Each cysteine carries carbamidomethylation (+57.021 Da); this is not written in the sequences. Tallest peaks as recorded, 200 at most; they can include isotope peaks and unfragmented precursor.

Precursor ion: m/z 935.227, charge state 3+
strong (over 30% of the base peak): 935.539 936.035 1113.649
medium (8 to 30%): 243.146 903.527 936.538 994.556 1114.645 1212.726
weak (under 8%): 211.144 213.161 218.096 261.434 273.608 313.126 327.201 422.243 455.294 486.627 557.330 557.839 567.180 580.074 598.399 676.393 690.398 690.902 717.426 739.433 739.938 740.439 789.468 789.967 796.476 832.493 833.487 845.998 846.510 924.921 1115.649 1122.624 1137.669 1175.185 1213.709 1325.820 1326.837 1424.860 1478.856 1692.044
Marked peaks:
676.393	y6
832.493	y8 +GV
903.527	y9 +A
1113.649	y11 +PI
557.330	y11^2+
1212.726	y12 +V
1325.820	y13 +I
1424.860	y14 +V
1175.185	y23^2+
213.161	b2 +IV
327.201	b3 +N
455.294	b4 +K
994.556	b9
690.398	b13^2+
1478.856	b14 +V
739.938	b14^2+
796.476	b15^2+ +I
845.998	b16^2+ +V
211.144	internal PI
243.146	internal NK
690.902	b13^2+ 13C
740.439	b14^2+ 13C
1114.645	y11 13C
1115.649	y11 13C2
Leading candidate: IVNKPAEEIKGTVVIVPIAGVTTVVEK (confidence 0.90)
Molecular formula: C128H223N31O38 | Calculated monoisotopic mass: 2802.6470 Da | Explained intensity: 42% | Cleavages seen: 11 of 26 | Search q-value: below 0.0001 | Precursor neutral mass: 2802.659 Da

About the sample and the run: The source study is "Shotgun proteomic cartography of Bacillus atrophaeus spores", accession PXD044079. organism=Bacillus atrophaeus ATCC 9372. The sample: strain: ATCC 9372; material: spores; extract: SDS-PAGE single band, trypsin digest. Digestion enzyme: trypsin. The peptides were measured on Q Exactive HF.